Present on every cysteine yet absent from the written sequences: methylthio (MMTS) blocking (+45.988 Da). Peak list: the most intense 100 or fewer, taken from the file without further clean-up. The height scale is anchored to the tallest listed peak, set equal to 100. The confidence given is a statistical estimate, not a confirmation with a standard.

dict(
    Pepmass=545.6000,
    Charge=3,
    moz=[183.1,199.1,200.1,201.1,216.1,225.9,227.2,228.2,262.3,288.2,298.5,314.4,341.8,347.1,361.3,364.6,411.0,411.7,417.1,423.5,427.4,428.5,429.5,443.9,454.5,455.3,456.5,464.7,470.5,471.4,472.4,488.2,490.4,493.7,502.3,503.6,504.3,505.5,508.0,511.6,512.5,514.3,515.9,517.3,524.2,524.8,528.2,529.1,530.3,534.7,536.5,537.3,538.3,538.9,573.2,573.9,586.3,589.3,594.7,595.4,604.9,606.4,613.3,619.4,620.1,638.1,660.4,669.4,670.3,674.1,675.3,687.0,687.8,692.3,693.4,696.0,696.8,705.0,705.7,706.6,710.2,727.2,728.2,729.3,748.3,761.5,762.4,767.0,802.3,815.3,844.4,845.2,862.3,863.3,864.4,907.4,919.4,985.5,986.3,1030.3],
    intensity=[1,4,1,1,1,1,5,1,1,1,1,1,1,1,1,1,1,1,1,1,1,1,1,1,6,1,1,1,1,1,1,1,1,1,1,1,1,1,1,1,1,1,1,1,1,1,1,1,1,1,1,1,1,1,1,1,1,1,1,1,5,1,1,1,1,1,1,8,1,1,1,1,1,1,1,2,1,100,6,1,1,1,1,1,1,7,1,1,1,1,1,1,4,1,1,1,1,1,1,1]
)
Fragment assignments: 454.5 y8²⁺; 604.9 y11²⁺ +DAD; 669.4 y12²⁺ +E; 705.0 y13²⁺ +A; 761.5 y14²⁺ +L; 227.2 b2 +LL; 199.1 a2
Best match: LLAEDADSKSDEVSR
Confidence: 90%
Competing matches: -
PTMs: none | Theoretical neutral mass: 1633.7795 Da | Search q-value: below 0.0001 | Order not fixed by the main ion series: D5-D7, S8-R15

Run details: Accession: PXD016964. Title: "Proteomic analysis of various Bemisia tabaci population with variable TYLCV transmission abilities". Source organism: Bemisia tabaci. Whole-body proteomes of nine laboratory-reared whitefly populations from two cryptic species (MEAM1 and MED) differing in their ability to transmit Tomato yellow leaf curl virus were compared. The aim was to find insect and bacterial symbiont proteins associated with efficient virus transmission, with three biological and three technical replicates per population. Experimental condition: material: whole adult insects; medium: cotton seedlings. Digest: trypsin. The mass spectrometer was LTQ Orbitrap Velos. Fragments were measured at unit resolution, so match them within 0.5 m/z.